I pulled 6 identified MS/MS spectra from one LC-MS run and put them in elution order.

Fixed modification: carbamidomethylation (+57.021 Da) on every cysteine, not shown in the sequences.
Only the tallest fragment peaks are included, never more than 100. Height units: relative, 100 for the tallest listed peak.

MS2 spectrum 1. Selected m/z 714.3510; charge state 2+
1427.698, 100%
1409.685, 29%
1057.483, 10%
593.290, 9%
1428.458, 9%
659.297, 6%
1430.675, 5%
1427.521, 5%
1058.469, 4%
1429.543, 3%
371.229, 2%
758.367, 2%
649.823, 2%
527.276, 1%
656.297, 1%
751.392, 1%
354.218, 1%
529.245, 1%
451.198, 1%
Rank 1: EIKPSDVPEEER (good)
Share of listed intensity explained: 69%; Bonds covered: 5 of 11; Precursor neutral mass: 1426.687 Da
What each peak is:
- p, 1427.70
- y9, 1057.48
- y10^2, 593.29
- y5, 659.30
- b3, 371.23
- y6, 758.37
- y11^2, 649.82
- b7-H2O, 751.39
- y9^2, 529.25

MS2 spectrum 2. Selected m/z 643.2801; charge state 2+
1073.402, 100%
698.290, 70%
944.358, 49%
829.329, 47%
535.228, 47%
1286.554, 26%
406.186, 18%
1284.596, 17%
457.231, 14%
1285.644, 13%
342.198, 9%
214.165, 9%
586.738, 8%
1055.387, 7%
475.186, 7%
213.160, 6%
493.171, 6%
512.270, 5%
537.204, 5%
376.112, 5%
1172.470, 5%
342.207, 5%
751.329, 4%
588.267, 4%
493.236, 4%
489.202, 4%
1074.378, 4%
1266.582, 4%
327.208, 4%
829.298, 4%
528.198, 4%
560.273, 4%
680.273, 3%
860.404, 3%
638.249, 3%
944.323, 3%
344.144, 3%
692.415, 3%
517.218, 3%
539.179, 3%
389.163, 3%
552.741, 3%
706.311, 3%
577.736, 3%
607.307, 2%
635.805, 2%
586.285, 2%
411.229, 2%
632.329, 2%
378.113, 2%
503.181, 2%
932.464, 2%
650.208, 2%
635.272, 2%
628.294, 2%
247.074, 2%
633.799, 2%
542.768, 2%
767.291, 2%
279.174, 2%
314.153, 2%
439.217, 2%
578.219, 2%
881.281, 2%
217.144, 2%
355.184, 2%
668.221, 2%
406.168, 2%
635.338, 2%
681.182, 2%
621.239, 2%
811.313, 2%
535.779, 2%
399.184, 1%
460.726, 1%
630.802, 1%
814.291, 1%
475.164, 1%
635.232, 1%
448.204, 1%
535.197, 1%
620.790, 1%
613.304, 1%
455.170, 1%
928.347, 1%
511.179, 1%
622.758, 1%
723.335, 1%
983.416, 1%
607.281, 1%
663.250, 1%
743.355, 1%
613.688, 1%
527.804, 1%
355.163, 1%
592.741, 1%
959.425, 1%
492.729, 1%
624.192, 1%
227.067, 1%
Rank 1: LVEDMYECAR (firm)
Share of listed intensity explained: 68%; Bonds covered: 7 of 9; Precursor neutral mass: 1284.546 Da
What each peak is:
- y8, 1073.40
- y5, 698.29
- y7, 944.36
- y6, 829.33
- y4, 535.23
- y3, 406.19
- b4, 457.23
- b3, 342.20
- y9^2, 586.74
- y8-H2O, 1055.39
- int VEDM, 475.19
- b2, 213.16
- y8^2, 537.20
- y9, 1172.47
- b6, 751.33
- b5, 588.27
- y8-H2O^2, 528.20
- a5, 560.27
- y5-H2O, 680.27
- int VED, 344.14
- y4-H2O, 517.22
- int EDMY, 539.18
- y3-NH3, 389.16
- y9-H2O^2, 577.74
- int DM, 247.07
- b4-H2O, 439.22
- y9-NH3^2, 578.22
- y6-H2O^2, 406.17
- y6-H2O, 811.31
- a6, 723.34

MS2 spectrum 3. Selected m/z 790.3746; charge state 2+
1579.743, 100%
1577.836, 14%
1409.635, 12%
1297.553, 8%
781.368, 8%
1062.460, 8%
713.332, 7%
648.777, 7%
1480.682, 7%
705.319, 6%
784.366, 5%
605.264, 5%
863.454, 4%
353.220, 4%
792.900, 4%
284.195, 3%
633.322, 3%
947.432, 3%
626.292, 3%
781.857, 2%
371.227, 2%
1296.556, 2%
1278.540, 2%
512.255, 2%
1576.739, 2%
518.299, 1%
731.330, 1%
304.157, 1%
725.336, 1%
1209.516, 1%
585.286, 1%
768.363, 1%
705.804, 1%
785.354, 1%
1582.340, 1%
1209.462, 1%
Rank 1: VALSFDYASNHAER (firm)
Share of listed intensity explained: 83%; Bonds covered: 11 of 13; Precursor neutral mass: 1578.735 Da
What each peak is:
- p, 1579.74
- y12, 1409.64
- p-H2O^2, 781.37
- y9, 1062.46
- y6, 713.33
- y11^2, 648.78
- y13, 1480.68
- y12^2, 705.32
- y7, 784.37
- y10^2, 605.26
- b4-H2O, 353.22
- b3, 284.20
- b6, 633.32
- y8, 947.43
- y5, 626.29
- p-NH3^2, 781.86
- b4, 371.23
- y11, 1296.56
- y11-H2O, 1278.54
- y4, 512.26
- b5, 518.30
- y2, 304.16
- y10, 1209.52

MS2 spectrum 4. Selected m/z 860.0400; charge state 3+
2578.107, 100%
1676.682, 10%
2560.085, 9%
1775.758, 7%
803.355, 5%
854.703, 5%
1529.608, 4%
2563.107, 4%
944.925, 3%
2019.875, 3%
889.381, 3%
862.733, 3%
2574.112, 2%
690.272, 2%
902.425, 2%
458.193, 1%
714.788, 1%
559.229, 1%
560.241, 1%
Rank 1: IDDNTMIVFTSDNGPHNEGGSDSR (good)
Share of listed intensity explained: 84%; Bonds covered: 7 of 23; Precursor neutral mass: 2577.098 Da
What each peak is:
- p, 2578.11
- y16, 1676.68
- y17, 1775.76
- b7, 803.36
- y15, 1529.61
- y18^2, 944.93
- y19, 2019.88
- b6, 690.27
- b8, 902.43
- b4, 458.19
- y14^2, 714.79
- b5, 559.23
- y6-H2O, 560.24

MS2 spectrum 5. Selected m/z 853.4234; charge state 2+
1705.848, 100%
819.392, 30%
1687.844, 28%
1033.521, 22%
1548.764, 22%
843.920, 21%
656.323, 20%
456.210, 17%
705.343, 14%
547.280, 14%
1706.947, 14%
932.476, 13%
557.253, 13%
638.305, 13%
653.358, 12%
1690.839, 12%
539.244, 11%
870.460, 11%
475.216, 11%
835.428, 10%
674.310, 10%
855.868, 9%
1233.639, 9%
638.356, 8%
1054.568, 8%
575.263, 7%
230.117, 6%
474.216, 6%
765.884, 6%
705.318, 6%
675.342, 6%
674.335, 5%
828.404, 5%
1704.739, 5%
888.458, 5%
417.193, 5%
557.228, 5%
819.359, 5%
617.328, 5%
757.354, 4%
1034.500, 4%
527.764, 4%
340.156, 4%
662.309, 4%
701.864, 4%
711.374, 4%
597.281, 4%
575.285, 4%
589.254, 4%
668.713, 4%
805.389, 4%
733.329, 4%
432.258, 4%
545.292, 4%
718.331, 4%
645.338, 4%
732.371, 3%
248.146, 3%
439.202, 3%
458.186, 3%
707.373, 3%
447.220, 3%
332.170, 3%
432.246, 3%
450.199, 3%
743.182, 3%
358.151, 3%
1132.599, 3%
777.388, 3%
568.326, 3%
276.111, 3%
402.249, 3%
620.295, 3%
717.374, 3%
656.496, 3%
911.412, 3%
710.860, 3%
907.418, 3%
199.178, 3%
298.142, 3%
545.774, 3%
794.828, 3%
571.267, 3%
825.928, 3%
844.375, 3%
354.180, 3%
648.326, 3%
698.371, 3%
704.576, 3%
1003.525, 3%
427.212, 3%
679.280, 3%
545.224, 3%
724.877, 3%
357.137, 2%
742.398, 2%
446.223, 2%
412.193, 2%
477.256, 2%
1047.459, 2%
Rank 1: GSESVNVTLNGTDISGR (good)
Share of listed intensity explained: 14%; Bonds covered: 8 of 16; Precursor neutral mass: 1704.832 Da
What each peak is:
- y8, 819.39
- y10, 1033.52
- y7, 705.34
- y5, 547.28
- y9, 932.48
- y4, 432.26
- y11, 1132.60
- y6, 648.33

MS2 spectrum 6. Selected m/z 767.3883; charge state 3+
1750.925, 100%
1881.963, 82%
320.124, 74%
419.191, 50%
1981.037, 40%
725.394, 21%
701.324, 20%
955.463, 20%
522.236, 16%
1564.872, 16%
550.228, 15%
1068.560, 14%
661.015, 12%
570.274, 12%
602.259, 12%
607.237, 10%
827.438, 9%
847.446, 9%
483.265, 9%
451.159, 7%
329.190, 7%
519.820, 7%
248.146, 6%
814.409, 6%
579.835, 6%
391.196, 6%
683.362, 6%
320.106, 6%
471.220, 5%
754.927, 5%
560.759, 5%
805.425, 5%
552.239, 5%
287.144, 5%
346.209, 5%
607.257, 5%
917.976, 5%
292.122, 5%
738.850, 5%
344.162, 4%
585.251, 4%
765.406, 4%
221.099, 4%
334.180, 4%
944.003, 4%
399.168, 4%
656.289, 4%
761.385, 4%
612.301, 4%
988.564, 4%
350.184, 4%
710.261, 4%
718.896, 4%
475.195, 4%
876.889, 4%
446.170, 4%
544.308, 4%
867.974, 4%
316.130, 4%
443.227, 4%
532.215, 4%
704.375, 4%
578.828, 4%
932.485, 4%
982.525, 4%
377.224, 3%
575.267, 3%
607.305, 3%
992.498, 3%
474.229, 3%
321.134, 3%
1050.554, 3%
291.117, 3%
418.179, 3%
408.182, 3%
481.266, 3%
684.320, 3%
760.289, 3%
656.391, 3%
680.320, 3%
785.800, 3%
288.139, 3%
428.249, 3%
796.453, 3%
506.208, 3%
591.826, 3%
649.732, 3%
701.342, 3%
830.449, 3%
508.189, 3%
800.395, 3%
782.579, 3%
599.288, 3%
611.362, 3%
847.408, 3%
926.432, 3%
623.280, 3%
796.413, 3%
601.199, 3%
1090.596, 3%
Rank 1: DGFVMGEGAGVVILETLEHAQK (firm)
Share of listed intensity explained: 58%; Bonds covered: 11 of 21; Precursor neutral mass: 2299.143 Da
What each peak is:
- y17, 1750.93
- y18, 1881.96
- b3, 320.12
- b4, 419.19
- y19, 1981.04
- y6, 725.39
- a5, 522.24
- y15, 1564.87
- b5, 550.23
- y9, 1068.56
- y19^3, 661.02
- y16^2, 847.45
- y4, 483.27
- a4, 391.20
- y3, 346.21
- b6, 607.26
- p-H2O^3, 761.39
- y5, 612.30
- y13^2, 718.90
- b5-H2O, 532.22
- y18-H2O^2, 932.49
- y19-NH3^2, 982.53
- y9-H2O, 1050.55

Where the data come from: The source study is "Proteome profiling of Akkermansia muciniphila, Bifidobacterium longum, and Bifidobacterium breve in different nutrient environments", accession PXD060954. The sample is from Akkermansia muciniphila ATCC BAA-835. The protease here was trypsin. Mass spectrometer: timsTOF Pro.